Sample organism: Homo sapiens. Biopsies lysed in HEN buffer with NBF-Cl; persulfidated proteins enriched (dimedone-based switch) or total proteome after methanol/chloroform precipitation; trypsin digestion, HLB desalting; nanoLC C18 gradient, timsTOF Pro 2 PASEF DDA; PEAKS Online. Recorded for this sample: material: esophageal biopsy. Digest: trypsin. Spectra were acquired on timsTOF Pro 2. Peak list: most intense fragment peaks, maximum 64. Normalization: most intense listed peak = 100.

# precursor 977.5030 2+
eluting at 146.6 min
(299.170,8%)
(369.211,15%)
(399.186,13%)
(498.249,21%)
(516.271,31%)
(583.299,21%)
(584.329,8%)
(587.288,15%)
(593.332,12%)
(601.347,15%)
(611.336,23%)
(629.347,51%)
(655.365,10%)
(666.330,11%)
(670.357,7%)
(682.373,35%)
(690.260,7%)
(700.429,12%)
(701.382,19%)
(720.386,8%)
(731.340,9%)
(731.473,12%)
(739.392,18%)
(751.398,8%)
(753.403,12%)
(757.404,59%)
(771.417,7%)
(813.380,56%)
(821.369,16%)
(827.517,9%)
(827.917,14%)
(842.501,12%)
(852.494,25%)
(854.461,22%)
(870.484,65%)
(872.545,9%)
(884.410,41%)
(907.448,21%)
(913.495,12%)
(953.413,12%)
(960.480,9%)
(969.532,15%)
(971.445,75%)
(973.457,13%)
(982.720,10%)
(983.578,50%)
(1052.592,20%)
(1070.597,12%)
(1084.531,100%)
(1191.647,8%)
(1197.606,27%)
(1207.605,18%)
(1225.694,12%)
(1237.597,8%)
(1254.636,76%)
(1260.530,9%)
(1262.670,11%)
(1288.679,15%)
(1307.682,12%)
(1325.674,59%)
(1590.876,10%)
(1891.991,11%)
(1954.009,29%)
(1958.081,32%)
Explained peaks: 1084.531 is y9, 1254.636 is y11, 971.445 is y8, 870.484 is b9, 757.404 is b8, 1325.674 is y12, 813.380 is y6, 629.347 is b6, 983.578 is b10, 884.410 is y7, 682.373 is b7-H2O, 516.271 is b5, 1954.009 is precursor, 1197.606 is y10, 852.494 is b9-H2O, 611.336 is b6-H2O, 498.249 is b5-H2O, 907.448 is y8-CH4SO, 1052.592 is b11-H2O, 739.392 is b8-H2O, 369.211 is b4-H2O, 1288.679 is b13, 827.917 is y15 2+, 1070.597 is b11, 1307.682 is y12-H2O, 666.330 is y5, 1237.597 is y11-NH3
Peptide: SIVSELAGLLSAM(ox)EYVQK
Match confidence: 99%
Mods: oxidation on M13
Matched intensity: 68%
Cleavages seen: 10 of 17
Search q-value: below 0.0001
Protein match: Signal transducer and activator of transcription 3 (STAT3, P40763)
Residues: 216-233
Species: Homo sapiens
Order not fixed by the main ion series: S1-V3, S4-E5, E14-K18